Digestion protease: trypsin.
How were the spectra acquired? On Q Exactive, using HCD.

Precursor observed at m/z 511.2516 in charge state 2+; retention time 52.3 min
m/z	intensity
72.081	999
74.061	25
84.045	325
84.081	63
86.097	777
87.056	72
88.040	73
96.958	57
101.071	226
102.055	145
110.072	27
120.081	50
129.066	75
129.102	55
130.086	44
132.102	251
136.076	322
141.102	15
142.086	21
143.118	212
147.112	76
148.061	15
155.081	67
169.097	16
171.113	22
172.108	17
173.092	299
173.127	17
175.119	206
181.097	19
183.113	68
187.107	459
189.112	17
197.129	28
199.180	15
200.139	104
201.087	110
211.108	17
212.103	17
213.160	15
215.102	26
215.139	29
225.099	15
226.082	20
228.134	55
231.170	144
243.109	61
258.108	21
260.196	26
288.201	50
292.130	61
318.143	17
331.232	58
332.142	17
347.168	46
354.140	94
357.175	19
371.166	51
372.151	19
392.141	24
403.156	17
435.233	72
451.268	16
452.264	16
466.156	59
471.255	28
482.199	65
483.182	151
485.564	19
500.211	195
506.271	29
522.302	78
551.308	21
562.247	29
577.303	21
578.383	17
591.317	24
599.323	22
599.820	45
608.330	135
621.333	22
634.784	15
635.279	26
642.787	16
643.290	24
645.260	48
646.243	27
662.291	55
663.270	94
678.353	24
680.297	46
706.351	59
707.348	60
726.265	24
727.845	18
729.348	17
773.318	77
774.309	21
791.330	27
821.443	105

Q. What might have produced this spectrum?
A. {"QNQEYQVL": "99%"}

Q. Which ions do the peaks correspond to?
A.
V immonium 72.081
E-H2O immonium 84.045
L/I immonium 86.097
N immonium 87.056
a1+ 101.071
E immonium 102.055
y1+ 132.102
Y immonium 136.076
int QV-CO 200.139
y2-H2O+ 213.160
b2-H2O+ 225.099
b2-NH3+ 226.082
int QV 228.134
y2+ 231.170
b2+ 243.109
int QE 258.108
int YQ 292.130
b3-NH3+ 354.140
b3+ 371.166
int NQE 372.151
b4-H2O+ 482.199
b4-NH3+ 483.182
b4+ 500.211
a5+ 635.279
b5-H2O+ 645.260
b5-NH3+ 646.243
b5+ 663.270
b6-H2O+ 773.318
b6-NH3+ 774.309
b6+ 791.330

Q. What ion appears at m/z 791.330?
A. Ion: b6+. m/z: 791.330. Corresponds to the first 6 residues (QNQEYQ), charge 1+.